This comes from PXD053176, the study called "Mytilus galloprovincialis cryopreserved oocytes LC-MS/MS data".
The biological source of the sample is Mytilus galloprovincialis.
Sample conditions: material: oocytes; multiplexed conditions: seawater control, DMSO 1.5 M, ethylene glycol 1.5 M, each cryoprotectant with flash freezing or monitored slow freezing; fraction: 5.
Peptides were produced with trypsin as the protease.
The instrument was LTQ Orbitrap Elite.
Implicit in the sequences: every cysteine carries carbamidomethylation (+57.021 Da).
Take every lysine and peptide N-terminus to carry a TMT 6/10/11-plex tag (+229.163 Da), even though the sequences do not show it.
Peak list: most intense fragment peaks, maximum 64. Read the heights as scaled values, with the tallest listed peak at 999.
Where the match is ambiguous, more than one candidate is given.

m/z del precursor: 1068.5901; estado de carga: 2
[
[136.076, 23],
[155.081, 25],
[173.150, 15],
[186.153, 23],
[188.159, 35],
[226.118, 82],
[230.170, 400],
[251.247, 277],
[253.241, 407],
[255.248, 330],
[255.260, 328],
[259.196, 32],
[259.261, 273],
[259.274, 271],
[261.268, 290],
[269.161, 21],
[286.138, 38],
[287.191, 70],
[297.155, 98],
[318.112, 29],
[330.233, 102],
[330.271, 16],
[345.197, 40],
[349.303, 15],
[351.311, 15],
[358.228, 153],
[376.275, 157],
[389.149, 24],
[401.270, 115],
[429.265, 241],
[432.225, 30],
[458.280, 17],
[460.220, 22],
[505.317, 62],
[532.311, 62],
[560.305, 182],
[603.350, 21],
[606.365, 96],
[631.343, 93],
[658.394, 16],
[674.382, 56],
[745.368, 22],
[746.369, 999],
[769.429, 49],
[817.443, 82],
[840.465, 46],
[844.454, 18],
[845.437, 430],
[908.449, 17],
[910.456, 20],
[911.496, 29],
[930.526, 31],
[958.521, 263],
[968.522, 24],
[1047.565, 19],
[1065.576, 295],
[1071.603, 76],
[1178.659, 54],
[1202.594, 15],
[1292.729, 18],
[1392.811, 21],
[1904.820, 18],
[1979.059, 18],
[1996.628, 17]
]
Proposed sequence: GAAMADVILPGAAYTEK, confident, 99%
Chemical formula: C90[13C]8H160N20[15N]2O28S
Precursor mass error: -2.1 ppm
Explained intensity: 63%
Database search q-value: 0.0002
Source protein: NADH-ubiquinone oxidoreductase 75 kDa subunit, mitochondrial (MGAL_10B061494, A0A8B6H6W6)
Protein positions: 670-686
Observed mass: 2135.166 Da
Fragment matches: y1 = 376.275 | y2 = 505.317 | y3 = 606.365 | y4 = 769.429 | y5 = 840.465 | y6 = 911.496 | y7 = 968.522 | y8 = 1065.576 | y9 = 1178.659 | b1 = 287.191 | b2 = 358.228 | b3 = 429.265 | b4 = 560.305 | b5 = 631.343 | b6 = 746.369 | b7 = 845.437 | b8 = 958.521 | b9 = 1071.603 | y8-18 = 1047.565 | a1 = 259.196 | a2 = 330.233 | a3 = 401.270 | a4 = 532.311 | a5 = 603.350 | a7 = 817.443 | a8 = 930.526 | internal PG = 155.081 | internal PGA = 226.118 | internal ADV = 286.138 | internal PGAA = 297.155 | internal MAD = 318.112 | internal AMAD = 389.149 | internal PGAAY = 460.220 | imm. Y = 136.076 | cleaved tag = 230.170